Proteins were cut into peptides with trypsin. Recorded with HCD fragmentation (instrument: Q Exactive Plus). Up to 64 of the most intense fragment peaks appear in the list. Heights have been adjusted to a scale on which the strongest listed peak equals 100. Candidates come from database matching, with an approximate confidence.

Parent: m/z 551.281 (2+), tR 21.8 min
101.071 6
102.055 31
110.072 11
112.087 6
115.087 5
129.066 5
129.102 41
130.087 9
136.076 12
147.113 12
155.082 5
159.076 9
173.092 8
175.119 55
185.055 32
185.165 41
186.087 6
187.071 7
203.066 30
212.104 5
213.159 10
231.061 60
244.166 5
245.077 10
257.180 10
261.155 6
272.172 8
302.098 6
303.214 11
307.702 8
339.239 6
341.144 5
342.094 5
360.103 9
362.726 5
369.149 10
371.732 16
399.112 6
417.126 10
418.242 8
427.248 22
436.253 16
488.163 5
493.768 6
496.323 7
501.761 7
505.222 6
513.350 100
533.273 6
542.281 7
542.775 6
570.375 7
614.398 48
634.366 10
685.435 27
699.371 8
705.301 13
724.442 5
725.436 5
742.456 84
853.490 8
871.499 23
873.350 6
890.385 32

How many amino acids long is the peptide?
10 residues long.

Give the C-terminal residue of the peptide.
Arginine, written R.

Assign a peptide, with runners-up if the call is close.
DDEGATPIKR - confident

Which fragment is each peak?
mz,ion
101.071,internal GA-28
102.055,immonium E
112.087,immonium R-17
129.066,internal GA
155.082,internal AT-18
159.076,internal EG-28
173.092,internal AT
175.119,y1
187.071,internal EG
203.066,a2
231.061,b2
245.077,internal DE
302.098,internal DEG
303.214,y2
307.702,y5^2
339.239,internal PIK
342.094,b3-18
360.103,b3
362.726,y7-18^2
371.732,y7^2
399.112,b4-18
417.126,b4
427.248,y8-18^2
436.253,y8^2
488.163,b5
493.768,y9^2
496.323,y4-17
513.350,y4
614.398,y5
685.435,y6
724.442,y7-18
725.436,y7-17
742.456,y7
853.490,y8-18
871.499,y8